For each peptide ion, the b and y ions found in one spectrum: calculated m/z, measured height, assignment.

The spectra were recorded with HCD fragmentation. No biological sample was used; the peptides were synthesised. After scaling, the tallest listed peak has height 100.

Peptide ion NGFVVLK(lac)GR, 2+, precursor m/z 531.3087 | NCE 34
	175.119: 18 [y1]
	232.140: 10 [y2]
	322.708: 1 [y5++]
	432.257: 23 [y3]
	545.341: 59 [y4]
	644.409: 100 [y5]
	743.477: 50 [y6]
	890.546: 4 [y7]
	947.567: 2 [y8]

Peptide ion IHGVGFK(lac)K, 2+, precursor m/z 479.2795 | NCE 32
	147.113: 21 [y1]
	251.150: 49 [b2]
	308.172: 7 [b3]
	347.229: 12 [y2]
	407.240: 5 [b4]
	422.737: 100 [y7++]
	464.262: 1 [b5]
	494.297: 6 [y3]
	551.319: 11 [y4]
	611.330: 2 [b6]
	650.387: 6 [y5]
	707.409: 66 [y6]
	811.446: 2 [b7]
	844.468: 3 [y7]

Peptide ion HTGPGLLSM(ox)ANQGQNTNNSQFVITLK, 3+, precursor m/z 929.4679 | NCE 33
	147.113: 51 [y1]
	239.114: 39 [b2]
	260.197: 36 [y2]
	296.135: 13 [b3]
	361.245: 100 [y3]
	450.210: 11 [b5]
	474.329: 71 [y4]
	548.266: 10 [b11++]
	563.294: 43 [b6]
	573.397: 34 [y5]
	612.296: 8 [b12++]
	640.806: 12 [b13++]
	676.378: 64 [b7]
	720.465: 27 [y6]
	763.410: 25 [b8]
	848.524: 14 [y7]
	910.445: 29 [b9]
	935.556: 40 [y8]
	981.482: 32 [b10]
	1049.599: 30 [y9]
	1095.525: 50 [b11]
	1163.642: 58 [y10]
	1223.584: 25 [b12]
	1264.690: 25 [y11]
	1280.605: 12 [b13]
	1378.733: 39 [y12]
	1408.664: 15 [b14]

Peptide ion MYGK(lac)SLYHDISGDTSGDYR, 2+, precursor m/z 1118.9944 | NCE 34
	175.119: 12 [y1]
	295.111: 8 [b2]
	338.182: 100 [y2]
	352.133: 3 [b3]
	510.231: 3 [y4]
	552.249: 6 [b4]
	597.263: 4 [y5]
	639.281: 3 [b5]
	661.784: 4 [y12++]
	698.310: 25 [y6]
	752.365: 4 [b6]
	813.337: 3 [y7]
	870.359: 7 [y8]
	957.391: 18 [y9]
	1052.487: 4 [b8]
	1053.474: 6 [y18++]
	1070.475: 23 [y10]
	1167.514: 10 [b9]
	1185.502: 20 [y11]
	1322.561: 22 [y12]
	1485.624: 12 [y13]
	1598.708: 4 [y14]
	1685.740: 3 [y15]

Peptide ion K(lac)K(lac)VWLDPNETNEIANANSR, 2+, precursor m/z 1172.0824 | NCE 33
	175.119: 9 [y1]
	262.151: 3 [y2]
	376.194: 4 [y3]
	401.239: 53 [b2]
	447.231: 6 [y4]
	500.308: 45 [b3]
	561.274: 7 [y5]
	632.311: 14 [y6]
	686.387: 4 [b4]
	745.395: 10 [y7]
	799.471: 3 [b5]
	874.438: 4 [y8]
	914.498: 1 [b6]
	988.481: 5 [y9]
	1089.528: 11 [y10]
	1218.571: 3 [y11]
	1332.614: 3 [y12]
	1429.667: 100 [y13]
	1544.694: 16 [y14]
	1657.778: 7 [y15]
	1843.857: 7 [y16]
	1942.925: 2 [y17]

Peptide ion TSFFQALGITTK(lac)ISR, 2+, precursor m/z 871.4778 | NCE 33
	175.119: 8 [y1]
	189.087: 5 [b2]
	262.151: 7 [y2]
	336.155: 11 [b3]
	375.235: 4 [y3]
	483.224: 3 [b4]
	575.351: 5 [y4]
	611.282: 2 [b5]
	676.399: 6 [y5]
	682.320: 4 [b6]
	777.438: 30 [y13++]
	777.446: 30 [y6]
	890.531: 15 [y7]
	947.552: 100 [y8]
	1060.636: 58 [y9]
	1131.673: 57 [y10]
	1259.732: 31 [y11]
	1406.800: 13 [y12]
	1553.869: 2 [y13]

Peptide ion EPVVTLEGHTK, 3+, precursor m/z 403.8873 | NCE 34
	147.113: 15 [y1]
	193.113: 1 [y3++]
	221.624: 2 [y4++]
	227.103: 2 [b2]
	248.160: 21 [y2]
	286.145: 2 [y5++]
	326.171: 3 [b3]
	342.687: 8 [y6++]
	385.219: 21 [y3]
	393.211: 6 [y7++]
	425.239: 5 [b4]
	442.241: 47 [y4]
	442.745: 2 [y8++]
	526.287: 1 [b5]
	571.283: 100 [y5]
	684.367: 52 [y6]
	768.414: 8 [b7]
	785.415: 70 [y7]
	884.484: 8 [y8]
	983.552: 1 [y9]

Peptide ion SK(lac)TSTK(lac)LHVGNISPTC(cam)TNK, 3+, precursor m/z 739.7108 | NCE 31
	147.113: 29 [y1]
	261.156: 23 [y2]
	288.155: 100 [b2]
	389.203: 36 [b3]
	460.729: 2 [y8++]
	517.750: 1 [y9++]
	595.795: 4 [y11++]
	720.334: 1 [y6]
	749.399: 3 [b13++]
	920.451: 1 [y8]
	978.988: 1 [b17++]
	1027.542: 2 [b8]
	1091.515: 12 [y10]
	1190.583: 6 [y11]
	1297.675: 4 [b11]
	1410.759: 1 [b12]